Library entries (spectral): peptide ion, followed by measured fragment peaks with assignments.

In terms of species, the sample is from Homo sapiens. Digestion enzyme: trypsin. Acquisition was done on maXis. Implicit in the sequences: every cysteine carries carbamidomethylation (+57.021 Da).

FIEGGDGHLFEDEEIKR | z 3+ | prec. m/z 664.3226
233.167 : 10% [a2]
261.160 : 3% [b2]
399.141 : 2%
407.177 : 2% [b8^2]
416.296 : 4% [y3]
419.107 : 2%
453.137 : 2%
480.234 : 3%
484.895 : 2%
507.188 : 2%
509.234 : 3%
525.193 : 4%
535.168 : 3%
538.248 : 2%
545.343 : 3% [y4]
553.200 : 4%
555.324 : 2%
563.302 : 2%
564.677 : 2%
571.692 : 2%
572.961 : 2%
580.281 : 2%
584.302 : 3%
616.047 : 2%
636.233 : 2%
640.259 : 2%
643.271 : 2%
666.027 : 2%
666.280 : 2%
674.384 : 7% [y5]
703.697 : 2%
736.341 : 2%
772.889 : 2%
789.412 : 5% [y6]
792.374 : 2% [y14-18^2]
813.349 : 5% [b8]
841.419 : 2%
847.082 : 2%
857.394 : 3% [y15-17^2]
858.901 : 4%
861.352 : 2%
886.905 : 2%
889.447 : 2%
918.451 : 6% [y7]
929.450 : 2%
942.381 : 3%
1064.278 : 2%
1065.524 : 10% [y8]
1178.605 : 4% [y9]
1179.634 : 6%
1255.574 : 3%
1297.576 : 3%
1312.551 : 4%
1315.684 : 5% [y10]
1373.684 : 11%
1601.772 : 24% [y14]
1694.786 : 4%
1712.777 : 33% [y15-18]
1728.950 : 2%
1730.800 : 100% [y15]
1842.877 : 13%
1846.898 : 2%
1991.975 : 18%
2361.817 : 2%
Estimated confidence: firm, 99%